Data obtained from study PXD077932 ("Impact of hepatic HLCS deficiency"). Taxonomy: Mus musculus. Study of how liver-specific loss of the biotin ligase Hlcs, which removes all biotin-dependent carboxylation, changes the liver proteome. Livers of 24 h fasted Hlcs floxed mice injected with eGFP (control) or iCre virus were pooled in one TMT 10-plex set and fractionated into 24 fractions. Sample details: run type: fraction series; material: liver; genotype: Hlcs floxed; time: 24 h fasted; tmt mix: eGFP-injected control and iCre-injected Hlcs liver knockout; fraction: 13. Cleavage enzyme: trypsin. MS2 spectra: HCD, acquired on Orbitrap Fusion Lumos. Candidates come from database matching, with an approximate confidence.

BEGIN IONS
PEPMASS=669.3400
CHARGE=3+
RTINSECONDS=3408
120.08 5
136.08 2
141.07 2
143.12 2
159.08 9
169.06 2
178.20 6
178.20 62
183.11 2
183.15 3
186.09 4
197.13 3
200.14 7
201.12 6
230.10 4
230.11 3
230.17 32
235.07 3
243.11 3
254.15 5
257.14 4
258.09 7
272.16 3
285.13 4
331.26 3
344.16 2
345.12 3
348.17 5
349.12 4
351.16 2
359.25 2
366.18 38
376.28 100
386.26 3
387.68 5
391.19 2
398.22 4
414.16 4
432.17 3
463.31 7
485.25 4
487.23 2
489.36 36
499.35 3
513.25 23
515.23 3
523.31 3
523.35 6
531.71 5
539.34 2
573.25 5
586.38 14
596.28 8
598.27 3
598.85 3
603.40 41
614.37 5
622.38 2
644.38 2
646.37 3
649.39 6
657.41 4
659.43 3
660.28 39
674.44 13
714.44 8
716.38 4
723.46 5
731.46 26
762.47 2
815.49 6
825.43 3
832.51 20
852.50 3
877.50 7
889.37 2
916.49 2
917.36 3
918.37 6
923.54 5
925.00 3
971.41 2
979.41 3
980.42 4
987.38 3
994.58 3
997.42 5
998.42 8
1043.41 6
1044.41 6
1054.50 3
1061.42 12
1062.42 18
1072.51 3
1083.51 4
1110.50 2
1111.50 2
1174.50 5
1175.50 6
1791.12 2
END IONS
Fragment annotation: 376.28 -> y1 | 603.40 -> y3 | 660.28 -> b5 | 366.18 -> b3 | 489.36 -> y2 | 230.17 -> intact tag | 731.46 -> y5 | 513.25 -> b4 | 832.51 -> y6 | 586.38 -> y3-NH3 | 674.44 -> y4 | 1061.42 -> b9 | 159.08 -> TG internal | 596.28 -> b5-CH4SO | 714.44 -> y5-NH3 | 258.09 -> PC[Carbamidomethyl] internal | 1044.41 -> b9-H2O M+1 | 201.12 -> a2 | 815.49 -> y6-NH3 | 1175.50 -> b10 M+1 | 1043.41 -> b9-H2O | 120.08 -> immonium F | 997.42 -> b9-CH4SO | 1174.50 -> b10 | 254.15 -> GLT-H2O internal | 348.17 -> b3-H2O | 398.22 -> IHF internal | 285.13 -> HF internal | 257.14 -> HF-CO internal | 657.41 -> y4-NH3 | 186.09 -> AN internal | 230.10 -> PC[Carbamidomethyl]-CO internal | 485.25 -> a4 | 917.36 -> b7 | 432.17 -> HFM[Oxidation] internal | 243.11 -> GAN internal | 272.16 -> GLT internal | 515.23 -> PC[Carbamidomethyl]SGL internal | 345.12 -> PC[Carbamidomethyl]S internal | 230.11 -> TGA internal | 359.25 -> y1-NH3 | 1111.50 -> b10-CH4SO M+1 | 141.07 -> TG-H2O internal | 344.16 -> TGAN internal | 1110.50 -> b10-CH4SO | 889.37 -> a7
Plausible peptides:
  DIHFM[Oxidation]PC[Carbamidomethyl]SGLTGANLK[TMT6plex] 0.70
  DIHFM[Oxidation]PC[Carbamidomethyl]SGLTGANIK[TMT6plex] 0.30
Leucine and isoleucine cannot be told apart here.
Observed mass: 2004.998 Da